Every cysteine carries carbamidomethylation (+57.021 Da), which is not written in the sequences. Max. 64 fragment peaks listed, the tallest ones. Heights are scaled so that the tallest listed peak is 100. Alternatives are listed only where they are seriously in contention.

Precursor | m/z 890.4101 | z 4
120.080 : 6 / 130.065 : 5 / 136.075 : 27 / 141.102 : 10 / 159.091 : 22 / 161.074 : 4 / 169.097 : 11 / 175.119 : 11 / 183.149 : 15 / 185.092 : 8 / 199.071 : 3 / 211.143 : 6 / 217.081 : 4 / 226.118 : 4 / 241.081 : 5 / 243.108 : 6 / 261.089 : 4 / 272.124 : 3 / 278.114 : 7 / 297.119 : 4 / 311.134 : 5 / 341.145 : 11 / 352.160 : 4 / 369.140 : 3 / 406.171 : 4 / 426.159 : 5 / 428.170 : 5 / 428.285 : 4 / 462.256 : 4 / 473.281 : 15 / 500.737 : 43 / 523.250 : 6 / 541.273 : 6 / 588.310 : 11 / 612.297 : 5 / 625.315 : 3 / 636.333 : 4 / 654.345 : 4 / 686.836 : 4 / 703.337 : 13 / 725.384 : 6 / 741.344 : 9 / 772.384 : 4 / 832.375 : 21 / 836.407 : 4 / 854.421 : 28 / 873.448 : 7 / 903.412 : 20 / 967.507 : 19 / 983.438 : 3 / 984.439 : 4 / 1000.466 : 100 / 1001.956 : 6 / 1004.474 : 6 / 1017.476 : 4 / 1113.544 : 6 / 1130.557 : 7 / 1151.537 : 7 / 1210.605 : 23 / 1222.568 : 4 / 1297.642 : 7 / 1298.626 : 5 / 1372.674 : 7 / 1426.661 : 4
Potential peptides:
#1 IPQDSIAEIYNQWEEQGMESPLPAEDDNAIR, probability 99%
Molecular formula: C153H232N40O56S
Calculated monoisotopic mass: 3557.6257 Da
Neutral mass: 3557.611 Da
Ion assignments: y_9 1000.466; y_9++ 500.737; b_8 854.421; Imm-Y 136.075; y_11 1210.605; Imm-W 159.091; y_7 832.375; y_8 903.412; b_9 967.507; y_4 473.281; a_2 183.149; y_6 703.337; int PQD 341.145; int PA 169.097; y_1 175.119; y_5 588.310; int PA-CO 141.102; int SP 185.092; b_10 1130.557; b_12 1372.674; int YN 278.114; y_12 1297.642; b_7 725.384; b_2 211.143; int NQ 243.108; b_5-H2O 523.250; y_10 1113.544; int PQDSIA 612.297; b_8-H2O 836.407; b_6-H2O 636.333; int YNQ 406.171; int ME 261.089; b_6 654.345; int PQ 226.118; y_13 1426.661; int ES 217.081; y_9-NH3 isotope 984.439; int ES-H2O 199.071; y_9-NH3 983.438

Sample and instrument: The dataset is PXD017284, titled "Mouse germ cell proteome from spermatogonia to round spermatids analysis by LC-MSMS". Taxonomy: Mus musculus. The sample: material: male germ cells; fraction: fraction 1. Digested with trypsin. Spectra were acquired by HCD fragmentation; the instrument was Q Exactive HF.